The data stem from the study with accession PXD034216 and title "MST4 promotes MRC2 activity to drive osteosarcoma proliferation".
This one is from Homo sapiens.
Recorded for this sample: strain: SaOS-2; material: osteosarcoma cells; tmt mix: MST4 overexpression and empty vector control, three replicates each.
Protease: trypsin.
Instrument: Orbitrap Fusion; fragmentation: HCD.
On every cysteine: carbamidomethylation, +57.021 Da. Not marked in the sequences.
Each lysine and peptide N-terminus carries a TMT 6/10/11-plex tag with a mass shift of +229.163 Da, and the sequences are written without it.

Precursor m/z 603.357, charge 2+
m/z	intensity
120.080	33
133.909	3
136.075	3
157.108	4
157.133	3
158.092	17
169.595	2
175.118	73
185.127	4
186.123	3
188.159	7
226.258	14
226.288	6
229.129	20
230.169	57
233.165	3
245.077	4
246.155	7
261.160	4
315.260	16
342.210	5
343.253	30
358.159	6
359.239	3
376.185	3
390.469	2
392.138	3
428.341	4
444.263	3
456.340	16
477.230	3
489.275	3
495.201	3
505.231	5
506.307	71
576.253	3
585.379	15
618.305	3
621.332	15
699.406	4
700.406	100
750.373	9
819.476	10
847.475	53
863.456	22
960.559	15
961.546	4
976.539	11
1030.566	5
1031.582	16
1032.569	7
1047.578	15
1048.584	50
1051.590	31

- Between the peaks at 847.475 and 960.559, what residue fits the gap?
  Between the peaks lies a gap of 113.084, matching leucine or isoleucine (L/I), for which the residue mass is 113.084.

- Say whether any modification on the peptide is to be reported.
  No, none to report.

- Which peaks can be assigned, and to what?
  Imm-F at 120.08, y1-H2O+ at 157.11, int. LA-CO at 157.13, y1-NH3+ at 158.09, y1+ at 175.12, int. LA at 185.13, y2-NH3+ at 229.13, cleaved tag at 230.17, int. FL-CO at 233.17, int. ED at 245.08, y2+ at 246.16, int. FL at 261.16, a1+ at 315.26, y3-NH3+ at 342.21, b1+ at 343.25, int. IED at 358.16, y3+ at 359.24, int. DFL at 376.19, a2+ at 428.34, b2+ at 456.34, y4-NH3+ at 489.28, int. IEDF at 505.23, y4+ at 506.31, b3+ at 585.38, y5+ at 621.33, b4+ at 700.41, y6+ at 750.37, a5+ at 819.48, b5+ at 847.48, y7+ at 863.46, b6+ at 960.56

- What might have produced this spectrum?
  LIEDFLAR (prob. 0.99)

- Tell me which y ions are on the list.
  y1, y2, y3, y4, y5, y6 and y7.

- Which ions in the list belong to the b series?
  b1, b2, b3, b4, b5 and b6.

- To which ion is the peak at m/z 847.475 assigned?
  The ion b5+ accounts for m/z 847.475: the first 5 residues (LIEDF), charge 1+.